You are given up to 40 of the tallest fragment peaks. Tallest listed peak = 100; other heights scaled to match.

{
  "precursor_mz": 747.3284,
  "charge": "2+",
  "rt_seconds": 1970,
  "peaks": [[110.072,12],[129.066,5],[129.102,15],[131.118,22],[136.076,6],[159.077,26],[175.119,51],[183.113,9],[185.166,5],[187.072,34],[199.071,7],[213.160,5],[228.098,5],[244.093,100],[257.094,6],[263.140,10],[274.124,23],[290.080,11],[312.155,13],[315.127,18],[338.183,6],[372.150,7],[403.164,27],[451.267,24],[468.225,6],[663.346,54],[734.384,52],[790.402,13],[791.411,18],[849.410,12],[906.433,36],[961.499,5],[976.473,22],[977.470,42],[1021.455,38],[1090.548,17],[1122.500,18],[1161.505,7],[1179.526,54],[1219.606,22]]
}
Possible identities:
1. DAGAGTDGDAPDLYR [99%]
Molecular formula: C61H92N18O26; Theoretical neutral mass: 1492.6430 Da; Precursor mass error: -0.5 ppm; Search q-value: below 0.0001; Protein match: Xylulokinase (MXAN_2879, Q1D8D3); Residues: 340-354; Species: Myxococcus xanthus; Stretches of unproven order: D1-A2, P11-D12
Labelled peaks: 129.066 is int(AG), 136.076 is imm. Y, 159.077 is a2, 175.119 is y1, 187.072 is b2, 244.093 is b3, 315.127 is b4, 338.183 is y2, 372.150 is b5, 451.267 is y3, 663.346 is y5, 734.384 is y6, 849.410 is y7, 906.433 is y8, 1021.455 is y9, 1122.500 is y10, 1179.526 is y11

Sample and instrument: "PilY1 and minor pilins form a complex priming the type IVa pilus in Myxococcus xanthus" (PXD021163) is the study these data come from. organism=Myxococcus xanthus DK 1622. Recorded for this sample: strain: DK1622 derivative. The digest was prepared with trypsin. Acquired on Q Exactive.